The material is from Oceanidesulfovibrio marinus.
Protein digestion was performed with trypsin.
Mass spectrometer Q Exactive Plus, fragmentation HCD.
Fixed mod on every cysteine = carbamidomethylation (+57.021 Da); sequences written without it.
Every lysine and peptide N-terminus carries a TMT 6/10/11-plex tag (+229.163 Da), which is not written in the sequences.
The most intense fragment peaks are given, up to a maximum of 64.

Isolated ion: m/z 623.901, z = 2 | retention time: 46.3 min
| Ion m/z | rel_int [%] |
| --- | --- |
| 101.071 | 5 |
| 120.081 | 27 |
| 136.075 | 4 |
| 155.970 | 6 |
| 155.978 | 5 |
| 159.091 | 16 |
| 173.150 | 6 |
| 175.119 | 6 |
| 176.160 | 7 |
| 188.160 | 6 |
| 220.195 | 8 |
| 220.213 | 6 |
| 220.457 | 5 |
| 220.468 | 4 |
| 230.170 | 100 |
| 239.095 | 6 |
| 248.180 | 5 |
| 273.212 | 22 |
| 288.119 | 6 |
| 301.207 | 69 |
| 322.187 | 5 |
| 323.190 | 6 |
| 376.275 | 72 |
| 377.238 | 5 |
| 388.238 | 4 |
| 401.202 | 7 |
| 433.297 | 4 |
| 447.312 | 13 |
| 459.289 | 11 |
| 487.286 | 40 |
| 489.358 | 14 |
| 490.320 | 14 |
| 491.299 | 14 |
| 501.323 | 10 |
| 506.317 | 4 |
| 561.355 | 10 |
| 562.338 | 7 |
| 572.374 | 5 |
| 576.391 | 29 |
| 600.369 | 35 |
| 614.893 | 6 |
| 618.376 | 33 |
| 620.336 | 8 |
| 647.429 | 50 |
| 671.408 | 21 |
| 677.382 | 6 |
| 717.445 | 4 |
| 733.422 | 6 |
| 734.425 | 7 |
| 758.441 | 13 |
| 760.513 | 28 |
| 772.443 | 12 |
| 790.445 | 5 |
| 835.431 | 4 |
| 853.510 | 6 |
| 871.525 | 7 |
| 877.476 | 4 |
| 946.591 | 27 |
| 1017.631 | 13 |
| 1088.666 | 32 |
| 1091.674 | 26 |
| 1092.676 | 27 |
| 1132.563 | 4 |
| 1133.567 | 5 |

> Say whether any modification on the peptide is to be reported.
The answer is no.

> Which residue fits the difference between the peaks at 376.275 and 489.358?
The step is 113.083; leucine or isoleucine (L/I) has residue mass 113.084 and matches it.

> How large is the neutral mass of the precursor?
Evaluating 2 × (m/z − 1.00728) gives 1245.787 Da.

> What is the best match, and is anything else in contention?
AWLASLK
Assignment confidence: 0.99
Other candidates: nothing close

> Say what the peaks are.
376.28: y1+
489.36: y2+
576.39: y3+
647.43: y4+
760.51: y5+
946.59: y6+
301.21: b1+
487.29: b2+
600.37: b3+
671.41: b4+
758.44: b5+
871.53: b6+
853.51: b6-H2O+
273.21: a1+
459.29: a2+
572.37: a3+
614.89: precursor-H2O++
159.09: immonium W
230.17: whole tag
Apparently also in the isolation window: FWGLGSDGTVGANK, charge 3, m/z 623.01; its peaks: y2+ 490.32, y3+ 561.36, y4+ 618.38, b3+ 620.34, y5+ 717.45, b4+ 733.42, b5+ 790.45, b6+ 877.48